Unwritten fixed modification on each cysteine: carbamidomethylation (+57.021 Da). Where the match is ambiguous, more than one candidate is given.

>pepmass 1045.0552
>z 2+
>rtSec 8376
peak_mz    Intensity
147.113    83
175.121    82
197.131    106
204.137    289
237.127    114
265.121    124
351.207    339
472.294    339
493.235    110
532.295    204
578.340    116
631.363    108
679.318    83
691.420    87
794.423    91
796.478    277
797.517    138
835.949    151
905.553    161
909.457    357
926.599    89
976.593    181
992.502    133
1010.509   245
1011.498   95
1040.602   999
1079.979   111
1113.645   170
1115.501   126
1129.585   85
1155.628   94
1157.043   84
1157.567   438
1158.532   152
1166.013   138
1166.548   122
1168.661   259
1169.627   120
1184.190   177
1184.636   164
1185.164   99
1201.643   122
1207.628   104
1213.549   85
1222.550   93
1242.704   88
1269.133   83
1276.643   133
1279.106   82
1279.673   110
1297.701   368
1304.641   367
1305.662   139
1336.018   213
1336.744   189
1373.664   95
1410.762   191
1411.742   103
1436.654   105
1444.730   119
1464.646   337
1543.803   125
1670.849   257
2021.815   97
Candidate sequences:
1. TYLDWLEQPFPGAVPSLR [99%]
Modified residues: none; Mass error: +13.3 ppm; Matched intensity: 26%; Cleavages seen: 9 of 17; Organism: Homo sapiens; Measured neutral mass: 2088.096 Da
Annotated peaks:
m/z 175.121: y1
m/z 237.127: a2
m/z 265.121: b2
m/z 472.294: y4
m/z 493.235: b4
m/z 679.318: b5
m/z 796.478: y8
m/z 1040.602: y10
m/z 1168.661: y11
m/z 1297.701: y12
m/z 1373.664: b11-NH3

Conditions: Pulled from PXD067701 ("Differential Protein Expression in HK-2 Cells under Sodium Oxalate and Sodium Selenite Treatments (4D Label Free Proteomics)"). organism=Homo sapiens. Conditions of this sample: strain: HK-2; material: cells; treatment: sodium oxalate. Proteins were subjected to digestion with trypsin. MS/MS on Q Exactive, fragmentation by HCD.